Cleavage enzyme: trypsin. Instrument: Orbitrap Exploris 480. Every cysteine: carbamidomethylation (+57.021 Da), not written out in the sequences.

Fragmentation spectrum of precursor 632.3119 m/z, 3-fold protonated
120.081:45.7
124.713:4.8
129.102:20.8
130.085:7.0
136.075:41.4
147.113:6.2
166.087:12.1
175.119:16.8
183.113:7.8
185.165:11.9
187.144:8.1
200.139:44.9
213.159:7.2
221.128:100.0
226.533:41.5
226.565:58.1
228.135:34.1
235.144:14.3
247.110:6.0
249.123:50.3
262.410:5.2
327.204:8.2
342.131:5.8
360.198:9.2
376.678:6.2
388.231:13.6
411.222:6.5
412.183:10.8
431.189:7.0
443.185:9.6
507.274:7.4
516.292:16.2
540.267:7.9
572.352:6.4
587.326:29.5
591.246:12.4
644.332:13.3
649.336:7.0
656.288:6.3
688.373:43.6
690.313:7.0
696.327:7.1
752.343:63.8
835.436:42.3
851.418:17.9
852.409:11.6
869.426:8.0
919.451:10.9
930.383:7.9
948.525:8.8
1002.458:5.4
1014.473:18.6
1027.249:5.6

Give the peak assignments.
120.081 (imm(F)); 200.139 (a2); 228.135 (b2); 175.119 (y1); 644.332 (y5); 852.409 (b16-17^2); 919.451 (y7); 360.198 (y3); 327.204 (b3); 507.274 (y4); 656.288 (y11^2)

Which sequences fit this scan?
NIVLSGGSTM[+15.9949]FQHFGQR
Confidence: 99%

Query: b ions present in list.
b2 and b3.

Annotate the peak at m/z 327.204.
The ion observed at m/z 327.204 is b3. It represents the first 3 residues (NIV), charge 1+.